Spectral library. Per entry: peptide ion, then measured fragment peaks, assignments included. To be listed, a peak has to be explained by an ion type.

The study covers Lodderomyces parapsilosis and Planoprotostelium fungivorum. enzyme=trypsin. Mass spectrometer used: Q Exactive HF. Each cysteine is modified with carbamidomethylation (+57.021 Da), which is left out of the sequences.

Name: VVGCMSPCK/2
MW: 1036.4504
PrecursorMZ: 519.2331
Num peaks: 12
129.103 145 y1-H2O
130.086 93 y1-NH3
133.043 164 imm C(cam)
147.113 92 y1
171.149 999 a2
199.143 173 b2
289.135 102 y2-H2O
307.143 339 y2
404.197 947 y3
491.228 241 y4
622.268 152 y5
839.320 391 y7
Chance of being right: 99%